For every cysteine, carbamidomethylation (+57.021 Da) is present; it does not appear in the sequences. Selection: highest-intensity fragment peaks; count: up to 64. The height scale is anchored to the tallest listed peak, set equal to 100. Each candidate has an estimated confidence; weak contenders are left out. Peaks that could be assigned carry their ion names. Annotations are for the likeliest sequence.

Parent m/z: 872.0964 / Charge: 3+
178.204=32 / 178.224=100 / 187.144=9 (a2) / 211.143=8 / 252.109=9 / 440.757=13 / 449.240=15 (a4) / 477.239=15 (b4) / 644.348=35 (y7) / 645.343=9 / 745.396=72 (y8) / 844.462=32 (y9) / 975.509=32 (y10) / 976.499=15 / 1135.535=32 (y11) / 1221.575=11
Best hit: ITDFIK(gg)FDTGNLCMVTGGANLGR (0.90)
PTMs: a diglycine remnant of ubiquitin on K6
Chemical formula: C112H180N32O36S2
Matched intensity: 55%
Bonds covered: 6 of 22
Source protein: Small ribosomal subunit protein eS4, X isoform (RPS4X, P62701)
Position in protein: 169-191

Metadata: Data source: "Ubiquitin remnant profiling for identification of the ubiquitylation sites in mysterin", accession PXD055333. Sample organism: Homo sapiens. Conditions of this sample: strain: HEK293T; material: cells; genotype: mysterin RZ finger mutant (H4509A) overexpression; extract: K-ε-GG ubiquitin remnant peptide enrichment. Proteins were digested with trypsin. Which instrument and fragmentation? Orbitrap Fusion Lumos and HCD.